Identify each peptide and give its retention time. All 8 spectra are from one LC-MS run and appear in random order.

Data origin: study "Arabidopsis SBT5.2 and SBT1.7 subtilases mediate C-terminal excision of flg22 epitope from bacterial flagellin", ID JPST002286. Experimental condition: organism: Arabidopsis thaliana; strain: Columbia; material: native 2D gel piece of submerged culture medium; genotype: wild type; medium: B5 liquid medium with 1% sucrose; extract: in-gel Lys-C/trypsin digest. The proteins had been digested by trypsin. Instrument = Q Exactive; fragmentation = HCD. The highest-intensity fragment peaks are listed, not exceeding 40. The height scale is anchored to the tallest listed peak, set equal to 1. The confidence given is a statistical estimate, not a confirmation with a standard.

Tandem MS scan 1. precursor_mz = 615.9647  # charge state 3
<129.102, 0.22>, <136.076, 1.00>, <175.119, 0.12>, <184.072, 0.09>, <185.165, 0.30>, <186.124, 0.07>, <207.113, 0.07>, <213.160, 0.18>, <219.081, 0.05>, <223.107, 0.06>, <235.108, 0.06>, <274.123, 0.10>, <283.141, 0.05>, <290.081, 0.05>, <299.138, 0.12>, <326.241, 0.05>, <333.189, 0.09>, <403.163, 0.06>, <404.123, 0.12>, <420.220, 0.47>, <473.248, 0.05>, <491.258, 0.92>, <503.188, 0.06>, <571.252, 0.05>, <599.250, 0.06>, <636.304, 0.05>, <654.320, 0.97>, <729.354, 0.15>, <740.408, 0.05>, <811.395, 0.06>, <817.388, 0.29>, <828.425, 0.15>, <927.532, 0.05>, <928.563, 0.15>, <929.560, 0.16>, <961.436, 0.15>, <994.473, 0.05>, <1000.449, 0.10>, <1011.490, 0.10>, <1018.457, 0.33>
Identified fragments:
y1: 175.119
y3: 333.189
y4: 420.220
y5: 491.258
y6: 654.320
y7: 817.388
y9: 961.436
y10: 1018.457
b2: 213.160
b3: 326.241
b6: 729.354
b7: 828.425
y5-H2O: 473.248
y6-H2O: 636.304
y10-H2O: 1000.449
b7-NH3: 811.395
b10-H2O: 1011.490
a2: 185.165
internal YA-CO: 207.113
internal YA: 235.108
internal LC[Carbamidomethyl]: 274.123
internal C[Carbamidomethyl]E: 290.081
internal LC[Carbamidomethyl]E: 403.163
internal C[Carbamidomethyl]EN: 404.123
internal C[Carbamidomethyl]ENV: 503.188
imm(Y): 136.076
Ranking:
* IVLC[Carbamidomethyl]ENVGGSYYASSAR, probability 0.99
RT (min): 21.3

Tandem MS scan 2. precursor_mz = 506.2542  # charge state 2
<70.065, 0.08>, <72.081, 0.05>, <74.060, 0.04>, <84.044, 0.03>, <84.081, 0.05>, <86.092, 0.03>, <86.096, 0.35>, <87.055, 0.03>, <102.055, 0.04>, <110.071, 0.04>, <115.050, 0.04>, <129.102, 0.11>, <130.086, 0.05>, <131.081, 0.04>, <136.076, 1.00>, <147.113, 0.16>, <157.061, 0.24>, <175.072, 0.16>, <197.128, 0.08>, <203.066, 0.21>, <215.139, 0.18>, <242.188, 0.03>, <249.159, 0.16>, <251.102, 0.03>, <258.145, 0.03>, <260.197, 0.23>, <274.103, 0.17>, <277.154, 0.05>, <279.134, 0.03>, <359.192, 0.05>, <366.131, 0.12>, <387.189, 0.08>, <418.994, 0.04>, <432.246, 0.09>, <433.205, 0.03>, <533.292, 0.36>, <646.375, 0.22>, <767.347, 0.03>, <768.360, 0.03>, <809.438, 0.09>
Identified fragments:
y1: 147.113
y2: 260.197
y4: 432.246
y5: 533.292
y6: 646.375
y7: 809.438
b2: 203.066
b3: 366.131
y1-H2O: 129.102
y1-NH3: 130.086
y2-H2O: 242.188
y5-H2O²⁺: 258.145
a2: 175.072
internal IT-H2O: 197.128
internal IT: 215.139
internal YI-CO: 249.159
internal TGD: 274.103
internal YI: 277.154
internal ITGD: 387.189
imm(T): 74.060
imm(K-NH3): 84.081
imm(L/I): 86.096
imm(Y): 136.076
Ranking:
* SDYITGDIK, probability 0.99
RT (min): 17.3

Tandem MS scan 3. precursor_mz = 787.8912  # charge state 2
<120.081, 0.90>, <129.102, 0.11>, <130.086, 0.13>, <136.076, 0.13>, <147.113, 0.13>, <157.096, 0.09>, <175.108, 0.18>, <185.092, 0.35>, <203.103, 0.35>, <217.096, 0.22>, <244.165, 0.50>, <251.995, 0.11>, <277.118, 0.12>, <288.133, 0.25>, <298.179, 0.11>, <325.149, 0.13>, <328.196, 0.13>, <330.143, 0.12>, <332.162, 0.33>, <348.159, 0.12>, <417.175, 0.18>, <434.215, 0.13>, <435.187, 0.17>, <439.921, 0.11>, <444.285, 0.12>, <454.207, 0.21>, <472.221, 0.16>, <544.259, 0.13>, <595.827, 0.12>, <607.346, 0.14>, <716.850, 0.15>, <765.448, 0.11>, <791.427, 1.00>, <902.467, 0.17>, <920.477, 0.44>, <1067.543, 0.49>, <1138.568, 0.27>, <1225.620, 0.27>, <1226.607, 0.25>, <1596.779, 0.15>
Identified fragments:
y1: 147.113
y2: 244.165
y4: 444.285
y5: 607.346
y7: 791.427
y8: 920.477
y9: 1067.543
y10: 1138.568
y11: 1225.620
b2: 203.103
y1-H2O: 129.102
y1-NH3: 130.086
y8-H2O: 902.467
b2-H2O: 185.092
b3-H2O: 332.162
a2: 175.108
internal FE: 277.118
internal SLP: 298.179
internal AFE-H2O: 330.143
internal AFE: 348.159
internal SAFE: 435.187
imm(F): 120.081
imm(Y): 136.076
Ranking:
* TTFSAFEPSYSLPK, probability 0.99
RT (min): 26.1

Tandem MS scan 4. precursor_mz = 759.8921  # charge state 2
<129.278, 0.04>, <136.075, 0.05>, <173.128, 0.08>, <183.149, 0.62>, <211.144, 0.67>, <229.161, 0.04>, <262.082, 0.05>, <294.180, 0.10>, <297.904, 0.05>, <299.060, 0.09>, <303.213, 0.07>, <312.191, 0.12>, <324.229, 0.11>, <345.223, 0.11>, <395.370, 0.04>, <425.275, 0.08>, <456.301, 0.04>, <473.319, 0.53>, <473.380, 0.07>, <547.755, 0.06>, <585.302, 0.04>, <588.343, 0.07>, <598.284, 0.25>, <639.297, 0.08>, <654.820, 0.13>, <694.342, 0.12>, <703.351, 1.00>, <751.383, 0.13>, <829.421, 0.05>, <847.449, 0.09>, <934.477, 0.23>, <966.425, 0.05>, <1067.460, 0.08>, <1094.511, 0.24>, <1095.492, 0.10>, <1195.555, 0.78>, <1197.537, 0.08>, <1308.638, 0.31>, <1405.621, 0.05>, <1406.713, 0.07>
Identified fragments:
y2: 303.213
y4: 473.319
y5: 588.343
y7: 847.449
y8: 934.477
y9: 1094.511
y9²⁺: 547.755
y10: 1195.555
y10²⁺: 598.284
y11: 1308.638
y11²⁺: 654.820
y12²⁺: 703.351
b2: 211.144
b3: 324.229
b4: 425.275
b5: 585.302
y4-NH3: 456.301
y7-H2O: 829.421
y12-H2O²⁺: 694.342
a2: 183.149
parent-NH3²⁺: 751.383
internal PIT-H2O: 294.180
internal PIT: 312.191
Ranking:
* IPITC[Carbamidomethyl]SC[Carbamidomethyl]VDGIRK, probability 0.99
RT (min): 16.3

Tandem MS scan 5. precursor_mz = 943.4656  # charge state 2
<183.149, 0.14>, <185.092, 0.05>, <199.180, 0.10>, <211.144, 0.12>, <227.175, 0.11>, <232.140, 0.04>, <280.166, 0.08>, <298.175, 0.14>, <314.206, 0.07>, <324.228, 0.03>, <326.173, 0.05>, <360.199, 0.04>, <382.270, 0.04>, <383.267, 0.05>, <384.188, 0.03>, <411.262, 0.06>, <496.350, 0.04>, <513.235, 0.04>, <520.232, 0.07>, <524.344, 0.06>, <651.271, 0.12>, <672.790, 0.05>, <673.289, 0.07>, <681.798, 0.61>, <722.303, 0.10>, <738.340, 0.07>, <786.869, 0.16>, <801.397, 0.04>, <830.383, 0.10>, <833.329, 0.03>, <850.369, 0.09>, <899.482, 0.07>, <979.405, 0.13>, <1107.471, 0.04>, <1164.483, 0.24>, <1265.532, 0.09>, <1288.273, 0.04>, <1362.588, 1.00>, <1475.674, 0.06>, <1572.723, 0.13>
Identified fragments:
y2: 232.140
y3: 360.199
y4: 520.232
y5: 651.271
y6: 722.303
y7: 850.369
y8: 979.405
y9: 1107.471
y10: 1164.483
y11: 1265.532
y12: 1362.588
y12²⁺: 681.798
y13: 1475.674
y13²⁺: 738.340
y14: 1572.723
y14²⁺: 786.869
y15²⁺: 830.383
b2: 227.175
b3: 314.206
b4: 411.262
b5: 524.344
y12-H2O²⁺: 672.790
y12-NH3²⁺: 673.289
a2: 199.180
a4: 383.267
a5: 496.350
internal PL-CO: 183.149
internal SP: 185.092
internal PL: 211.144
internal LSP-H2O: 280.166
internal LSP: 298.175
internal PTGQ: 384.188
Ranking:
* ILSPLPTGQEQAMC[Carbamidomethyl]QGR, probability 0.99
RT (min): 21.4

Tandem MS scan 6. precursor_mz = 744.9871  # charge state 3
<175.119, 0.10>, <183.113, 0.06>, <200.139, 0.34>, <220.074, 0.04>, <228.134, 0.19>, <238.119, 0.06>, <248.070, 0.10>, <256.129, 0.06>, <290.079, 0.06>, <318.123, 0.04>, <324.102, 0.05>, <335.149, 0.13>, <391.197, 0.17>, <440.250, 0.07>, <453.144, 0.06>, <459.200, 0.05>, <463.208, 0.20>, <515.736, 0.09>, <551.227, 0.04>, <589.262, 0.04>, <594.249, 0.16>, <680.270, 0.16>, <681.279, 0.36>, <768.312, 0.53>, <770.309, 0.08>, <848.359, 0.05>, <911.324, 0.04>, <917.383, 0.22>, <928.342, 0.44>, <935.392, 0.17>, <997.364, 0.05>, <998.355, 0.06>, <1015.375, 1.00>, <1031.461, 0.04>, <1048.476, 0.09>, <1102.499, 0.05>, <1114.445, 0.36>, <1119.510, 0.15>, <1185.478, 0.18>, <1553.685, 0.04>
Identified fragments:
y1: 175.119
y2: 335.149
y3: 463.208
y4: 594.249
y5: 681.279
y6: 768.312
y7: 928.342
y8: 1015.375
y9: 1114.445
y10: 1185.478
y14: 1553.685
b2: 228.134
b3: 391.197
b4: 551.227
b5: 680.270
b7: 848.359
b8: 935.392
b9: 1048.476
b10: 1119.510
y2-NH3: 318.123
y7-NH3: 911.324
y8-H2O: 997.364
y8-NH3: 998.355
b8-H2O: 917.383
a2: 200.139
internal SC[Carbamidomethyl]-CO: 220.074
internal PAS-H2O: 238.119
internal SC[Carbamidomethyl]: 248.070
internal PAS: 256.129
internal C[Carbamidomethyl]E: 290.079
internal YC[Carbamidomethyl]: 324.102
internal PASLA: 440.250
internal YC[Carbamidomethyl]E: 453.144
Ranking:
* NLYC[Carbamidomethyl]EPASLAVSC[Carbamidomethyl]SSMQC[Carbamidomethyl]R, probability 0.99
RT (min): 23.2

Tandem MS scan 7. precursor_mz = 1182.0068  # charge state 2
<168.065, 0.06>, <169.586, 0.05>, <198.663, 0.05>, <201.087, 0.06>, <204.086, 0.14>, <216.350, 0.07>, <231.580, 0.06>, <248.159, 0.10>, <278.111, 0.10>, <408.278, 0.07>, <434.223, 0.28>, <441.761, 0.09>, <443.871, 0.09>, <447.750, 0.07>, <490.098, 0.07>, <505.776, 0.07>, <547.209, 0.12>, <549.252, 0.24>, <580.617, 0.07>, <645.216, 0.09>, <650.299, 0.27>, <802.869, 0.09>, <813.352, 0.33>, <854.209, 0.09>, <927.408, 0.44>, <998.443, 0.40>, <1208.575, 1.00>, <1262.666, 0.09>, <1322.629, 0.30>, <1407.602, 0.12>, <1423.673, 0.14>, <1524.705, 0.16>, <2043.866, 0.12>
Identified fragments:
y2: 248.159
y4: 434.223
y5: 549.252
y6: 650.299
y7: 813.352
y8: 927.408
y9: 998.443
y11: 1208.575
y12: 1322.629
y13: 1423.673
y14: 1524.705
b2: 201.087
b5-H2O: 547.209
internal YN: 278.111
Ranking:
* EAYNSC[Carbamidomethyl]NTTNPLANYTDGETK, probability 0.99
RT (min): 21.5

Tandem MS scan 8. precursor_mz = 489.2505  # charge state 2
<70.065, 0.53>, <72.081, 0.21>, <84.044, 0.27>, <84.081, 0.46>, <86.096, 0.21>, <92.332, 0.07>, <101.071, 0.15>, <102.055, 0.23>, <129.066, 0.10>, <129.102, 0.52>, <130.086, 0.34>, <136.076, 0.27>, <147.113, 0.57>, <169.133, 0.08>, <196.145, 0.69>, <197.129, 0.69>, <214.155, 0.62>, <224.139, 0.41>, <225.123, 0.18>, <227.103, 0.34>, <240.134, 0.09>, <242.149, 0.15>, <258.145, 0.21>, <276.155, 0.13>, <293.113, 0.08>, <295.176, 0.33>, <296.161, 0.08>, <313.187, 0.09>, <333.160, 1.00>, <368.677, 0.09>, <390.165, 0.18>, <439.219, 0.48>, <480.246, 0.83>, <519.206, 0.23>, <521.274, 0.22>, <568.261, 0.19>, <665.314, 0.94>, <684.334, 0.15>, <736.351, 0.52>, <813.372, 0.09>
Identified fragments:
y1: 147.113
y2: 276.155
y3: 439.219
y4: 568.261
y5: 665.314
y5²⁺: 333.160
y6: 736.351
y6²⁺: 368.677
b2: 242.149
b3: 313.187
y1-H2O: 129.102
y1-NH3: 130.086
y2-H2O: 258.145
b2-H2O: 224.139
b2-NH3: 225.123
b3-H2O: 295.176
b3-NH3: 296.161
b5-H2O: 521.274
b6-H2O: 684.334
b7-H2O: 813.372
a1: 101.071
a2: 214.155
parent-H2O²⁺: 480.246
internal PE: 227.103
internal EY: 293.113
internal PEY: 390.165
internal PEYE: 519.206
imm(P): 70.065
imm(E-H2O): 84.044
imm(K-NH3): 84.081
imm(L/I): 86.096
imm(E): 102.055
imm(Y): 136.076
Ranking:
* QLAPEYEK, probability 0.99
RT (min): 12.5